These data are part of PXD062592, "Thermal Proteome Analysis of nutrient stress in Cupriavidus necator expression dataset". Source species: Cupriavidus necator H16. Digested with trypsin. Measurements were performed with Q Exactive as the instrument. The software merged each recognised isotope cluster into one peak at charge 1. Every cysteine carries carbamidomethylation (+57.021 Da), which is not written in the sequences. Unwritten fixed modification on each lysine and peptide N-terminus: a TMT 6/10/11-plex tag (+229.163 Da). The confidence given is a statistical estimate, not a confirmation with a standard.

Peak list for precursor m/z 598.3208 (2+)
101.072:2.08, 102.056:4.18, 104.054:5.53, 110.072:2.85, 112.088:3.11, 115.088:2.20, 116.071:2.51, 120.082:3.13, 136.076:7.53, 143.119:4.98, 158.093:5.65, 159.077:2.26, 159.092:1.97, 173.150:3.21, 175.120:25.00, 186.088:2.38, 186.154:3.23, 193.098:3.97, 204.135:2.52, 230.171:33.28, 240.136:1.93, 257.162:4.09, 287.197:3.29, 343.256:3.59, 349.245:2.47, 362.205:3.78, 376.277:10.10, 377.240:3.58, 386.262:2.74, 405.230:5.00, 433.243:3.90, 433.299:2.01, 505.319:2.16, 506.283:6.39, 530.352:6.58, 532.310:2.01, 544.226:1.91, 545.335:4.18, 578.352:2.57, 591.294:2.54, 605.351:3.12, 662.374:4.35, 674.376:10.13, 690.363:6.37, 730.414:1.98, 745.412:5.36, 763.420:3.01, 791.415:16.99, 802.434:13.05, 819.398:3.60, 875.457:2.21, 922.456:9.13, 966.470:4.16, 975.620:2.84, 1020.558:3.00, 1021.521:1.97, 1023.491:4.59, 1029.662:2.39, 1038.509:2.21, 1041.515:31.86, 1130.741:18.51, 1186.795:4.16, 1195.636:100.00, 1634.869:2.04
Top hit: FEVGEMVR
Certainty: high, 99%
Modified residues: only the fixed ones
Monoisotopic mass: 1194.6270 Da
Mass error: +0.1 ppm
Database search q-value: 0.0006
Protein: Transcription termination/antitermination protein NusG (nusG, Q0K601)
Taxon: Cupriavidus necator
Fragment ions: {"175.120": "y1", "405.230": "y3", "591.294": "y5", "690.363": "y6", "819.398": "y7", "377.240": "b1", "506.283": "b2", "605.351": "b3", "662.374": "b4", "791.415": "b5", "922.456": "b6", "1021.521": "b7", "158.093": "y1-NH3", "257.162": "y2-NH3", "349.245": "a1", "763.420": "a5", "1195.636": "precursor", "102.056": "Imm-E", "104.054": "Imm-M", "112.088": "Imm-R-NH3", "120.082": "Imm-F", "230.171": "cleaved tag"}